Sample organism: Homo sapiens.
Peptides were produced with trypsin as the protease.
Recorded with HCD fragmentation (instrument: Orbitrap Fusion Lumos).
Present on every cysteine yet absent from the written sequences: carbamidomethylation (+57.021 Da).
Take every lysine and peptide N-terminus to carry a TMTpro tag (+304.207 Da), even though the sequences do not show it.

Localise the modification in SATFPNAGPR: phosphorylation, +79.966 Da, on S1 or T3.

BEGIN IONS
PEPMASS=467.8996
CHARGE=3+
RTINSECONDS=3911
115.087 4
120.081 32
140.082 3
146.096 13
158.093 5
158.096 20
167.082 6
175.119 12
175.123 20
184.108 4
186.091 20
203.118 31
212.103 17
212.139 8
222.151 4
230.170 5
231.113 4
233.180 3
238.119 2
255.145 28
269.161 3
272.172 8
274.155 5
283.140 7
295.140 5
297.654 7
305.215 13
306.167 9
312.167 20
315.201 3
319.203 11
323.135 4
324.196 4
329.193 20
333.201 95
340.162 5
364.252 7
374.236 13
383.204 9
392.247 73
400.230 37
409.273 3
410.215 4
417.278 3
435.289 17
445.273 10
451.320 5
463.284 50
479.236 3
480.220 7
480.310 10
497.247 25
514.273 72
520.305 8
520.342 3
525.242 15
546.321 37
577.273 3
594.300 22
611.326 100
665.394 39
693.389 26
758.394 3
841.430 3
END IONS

A modification at T3 accounts for b1 at 392.247 and b2 at 463.284, whereas one at S1 does not. Result: site T3, SAT[Phospho]FPNAGPR.

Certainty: 0.99
Ions assigned: [(120.081, "immonium F"), (158.093, "y1-NH3"), (175.119, "y1"), (184.108, "internal PN-CO"), (212.103, "internal PN"), (255.145, "y2-NH3"), (272.172, "y2"), (283.140, "internal PNA"), (297.654, "y6-NH3++"), (305.215, "cleaved tag"), (306.167, "y6++"), (312.167, "y3-NH3"), (329.193, "y3"), (340.162, "internal PNAG"), (364.252, "a1"), (383.204, "y4-NH3"), (392.247, "b1"), (400.230, "y4"), (435.289, "a2"), (445.273, "b2-H2O"), (463.284, "b2"), (497.247, "y5-NH3"), (514.273, "y5"), (546.321, "b3-H3PO4"), (594.300, "y6-NH3"), (611.326, "y6"), (693.389, "b4-H3PO4"), (758.394, "y7"), (841.430, "y8-H3PO4")]